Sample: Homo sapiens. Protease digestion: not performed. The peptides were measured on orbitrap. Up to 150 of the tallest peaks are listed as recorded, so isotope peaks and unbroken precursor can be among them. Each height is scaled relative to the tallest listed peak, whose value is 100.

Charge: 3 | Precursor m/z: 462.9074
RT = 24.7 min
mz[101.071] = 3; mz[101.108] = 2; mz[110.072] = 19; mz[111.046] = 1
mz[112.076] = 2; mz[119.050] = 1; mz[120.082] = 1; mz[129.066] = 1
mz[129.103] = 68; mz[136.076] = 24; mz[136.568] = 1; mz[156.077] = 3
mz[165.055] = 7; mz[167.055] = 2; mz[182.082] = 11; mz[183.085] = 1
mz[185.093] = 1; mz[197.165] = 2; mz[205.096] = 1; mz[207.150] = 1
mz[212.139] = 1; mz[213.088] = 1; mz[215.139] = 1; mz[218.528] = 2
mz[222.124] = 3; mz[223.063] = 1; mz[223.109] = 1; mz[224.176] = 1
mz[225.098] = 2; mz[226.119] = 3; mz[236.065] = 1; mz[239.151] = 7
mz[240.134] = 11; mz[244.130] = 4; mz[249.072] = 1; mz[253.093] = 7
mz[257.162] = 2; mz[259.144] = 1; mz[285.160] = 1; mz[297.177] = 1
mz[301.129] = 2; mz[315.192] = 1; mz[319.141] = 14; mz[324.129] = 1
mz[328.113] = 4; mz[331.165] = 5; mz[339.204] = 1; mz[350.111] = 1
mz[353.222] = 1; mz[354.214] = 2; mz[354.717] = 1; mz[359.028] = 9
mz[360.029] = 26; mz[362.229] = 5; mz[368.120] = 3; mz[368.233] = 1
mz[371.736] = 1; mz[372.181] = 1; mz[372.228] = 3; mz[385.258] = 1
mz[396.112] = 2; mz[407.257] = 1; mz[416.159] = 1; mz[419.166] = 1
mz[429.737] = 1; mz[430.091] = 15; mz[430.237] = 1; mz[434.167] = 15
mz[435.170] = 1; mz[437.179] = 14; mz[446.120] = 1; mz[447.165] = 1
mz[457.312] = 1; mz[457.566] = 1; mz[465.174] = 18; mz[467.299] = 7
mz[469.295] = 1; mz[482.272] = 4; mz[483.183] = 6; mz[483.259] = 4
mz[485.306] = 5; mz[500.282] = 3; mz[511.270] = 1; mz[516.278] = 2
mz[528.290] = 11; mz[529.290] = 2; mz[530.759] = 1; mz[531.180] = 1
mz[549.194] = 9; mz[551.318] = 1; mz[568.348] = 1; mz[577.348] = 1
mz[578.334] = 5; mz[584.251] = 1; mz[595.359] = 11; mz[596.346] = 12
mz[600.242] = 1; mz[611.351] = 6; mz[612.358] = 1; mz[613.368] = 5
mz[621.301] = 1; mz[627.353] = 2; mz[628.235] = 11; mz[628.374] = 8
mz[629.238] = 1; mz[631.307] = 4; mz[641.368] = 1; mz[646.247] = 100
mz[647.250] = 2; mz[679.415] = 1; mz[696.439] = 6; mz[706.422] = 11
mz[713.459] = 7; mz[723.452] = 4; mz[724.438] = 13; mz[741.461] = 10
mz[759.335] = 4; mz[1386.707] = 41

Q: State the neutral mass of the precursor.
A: 1385.700 Da. Working: subtract the proton mass 1.00728 from the m/z, then multiply by 3.

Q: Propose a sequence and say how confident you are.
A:
* KQKDKLPDDHY, almost certain, 99%

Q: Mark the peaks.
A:
* 101.071 = Q immonium
* 101.108 = a1
* 110.072 = H immonium
* 136.076 = Y immonium
* 182.082 = y1
* 183.085 = y1 M+1
* 185.093 = internal PD-CO
* 213.088 = internal PD
* 225.098 = internal DH-CO
* 239.151 = b2-H2O
* 240.134 = b2-NH3
* 244.130 = internal KD
* 253.093 = internal DH
* 257.162 = b2
* 301.129 = y2-H2O
* 319.141 = y2
* 328.113 = internal PDD
* 362.229 = b6-H2O++
* 368.120 = internal DDH
* 368.233 = b3-NH3
* 385.258 = b3
* 416.159 = y3-H2O
* 434.167 = y3
* 435.170 = y3 M+1
* 465.174 = internal PDDH
* 482.272 = b4-H2O
* 483.259 = b4-NH3
* 485.306 = internal KDKL
* 500.282 = b4
* 531.180 = y4-H2O
* 549.194 = y4
* 611.351 = b5-NH3
* 612.358 = b5-NH3 M+1
* 621.301 = y10-NH3++
* 628.235 = y5-H2O
* 628.374 = b5
* 629.238 = y5-H2O M+1
* 646.247 = y5
* 647.250 = y5 M+1
* 723.452 = b6-H2O
* 724.438 = b6-NH3
* 741.461 = b6
* 759.335 = y6
* 1386.707 = precursor

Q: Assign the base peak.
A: The signal at m/z 646.247 corresponds to y5, namely the last 5 residues (PDDHY), charge 1+.

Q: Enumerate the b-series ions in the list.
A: b2, b3, b4, b5 and b6.

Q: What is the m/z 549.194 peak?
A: The signal at m/z 549.194 is annotated y4: the last 4 residues (DDHY), charge 1+.